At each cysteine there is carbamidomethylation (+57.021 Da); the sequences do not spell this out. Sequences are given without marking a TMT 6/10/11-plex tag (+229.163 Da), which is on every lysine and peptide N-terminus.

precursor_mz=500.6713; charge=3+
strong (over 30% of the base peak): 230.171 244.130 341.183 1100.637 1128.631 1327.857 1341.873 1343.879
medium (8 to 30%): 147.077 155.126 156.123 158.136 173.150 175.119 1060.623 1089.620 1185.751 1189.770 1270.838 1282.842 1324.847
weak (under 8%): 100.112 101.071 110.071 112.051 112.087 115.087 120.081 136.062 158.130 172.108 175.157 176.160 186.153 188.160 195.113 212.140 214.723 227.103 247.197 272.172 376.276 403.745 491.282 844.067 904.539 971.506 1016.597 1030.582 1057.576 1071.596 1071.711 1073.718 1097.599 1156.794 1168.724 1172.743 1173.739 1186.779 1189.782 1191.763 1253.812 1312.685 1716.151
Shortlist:
  NGIKKPR | high
Elemental formula: C59[13C]12H125N16[15N]3O15 | Calculated monoisotopic mass: 1498.9916 Da | Precursor error: +0.3 ppm | Cleavages seen: 3 of 6 | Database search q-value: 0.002 | Taxon: Homo sapiens | Neutral mass: 1498.992 Da | Residues the ladder does not order: G2-K5
Labelled peaks: 175.119 y1; 272.172 y2; 1156.794 y6; 112.087 immonium R-NH3; 230.171 intact tag

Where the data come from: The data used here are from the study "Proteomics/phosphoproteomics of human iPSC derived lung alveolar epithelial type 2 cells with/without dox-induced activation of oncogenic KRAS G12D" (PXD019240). Species of origin: Homo sapiens. Experimental condition: strain: iPSC line with NKX2-1 GFP and SFTPC tdTomato reporters; material: iPSC-derived alveolar epithelial type 2 cells; genotype: doxycycline-inducible KRAS G12D in AAVS1; extract: phosphopeptide enrichment; tmt mix: doxycycline vs vehicle. Digested with trypsin. The instrument used was Q Exactive HF-X. Fragment m/z values are singly charged equivalents where a charge could be assigned, and as recorded otherwise.